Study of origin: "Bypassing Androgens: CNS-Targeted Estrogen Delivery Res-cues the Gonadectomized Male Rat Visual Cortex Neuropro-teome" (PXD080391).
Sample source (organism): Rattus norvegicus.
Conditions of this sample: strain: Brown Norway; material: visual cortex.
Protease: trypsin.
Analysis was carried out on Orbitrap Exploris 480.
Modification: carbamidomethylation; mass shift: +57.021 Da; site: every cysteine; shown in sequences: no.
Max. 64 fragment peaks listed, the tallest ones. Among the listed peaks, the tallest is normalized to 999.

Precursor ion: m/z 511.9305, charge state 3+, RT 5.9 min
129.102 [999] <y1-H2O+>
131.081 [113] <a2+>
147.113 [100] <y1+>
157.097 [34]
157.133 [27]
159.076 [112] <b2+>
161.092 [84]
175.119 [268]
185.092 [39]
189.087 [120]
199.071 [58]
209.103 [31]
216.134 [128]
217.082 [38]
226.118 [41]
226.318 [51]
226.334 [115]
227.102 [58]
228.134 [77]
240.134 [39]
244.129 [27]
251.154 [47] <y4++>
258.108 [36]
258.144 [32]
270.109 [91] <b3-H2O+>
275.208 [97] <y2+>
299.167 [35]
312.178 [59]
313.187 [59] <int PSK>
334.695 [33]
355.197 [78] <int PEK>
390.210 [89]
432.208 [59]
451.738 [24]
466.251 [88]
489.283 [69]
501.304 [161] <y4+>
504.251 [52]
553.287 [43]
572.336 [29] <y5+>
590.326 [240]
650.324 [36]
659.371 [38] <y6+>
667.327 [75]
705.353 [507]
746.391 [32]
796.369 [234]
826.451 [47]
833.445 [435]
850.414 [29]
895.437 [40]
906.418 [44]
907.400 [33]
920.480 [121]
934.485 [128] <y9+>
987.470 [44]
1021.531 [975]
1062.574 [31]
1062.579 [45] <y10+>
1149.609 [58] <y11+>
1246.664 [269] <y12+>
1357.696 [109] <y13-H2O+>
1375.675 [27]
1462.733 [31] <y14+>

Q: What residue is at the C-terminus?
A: The residue is lysine (K).

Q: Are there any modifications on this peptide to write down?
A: No, none.

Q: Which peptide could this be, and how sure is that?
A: ASEPSKTSSSAPEKK (99%)
Likely co-fragmented peptide: TSKDTVSQR/2 at m/z 511.27, with y1+ = 175.119, b2+ = 189.087, y3+ = 390.210, b4+ = 432.208, y5+ = 590.326, y6+ = 705.353, y7+ = 833.445, y8+ = 920.480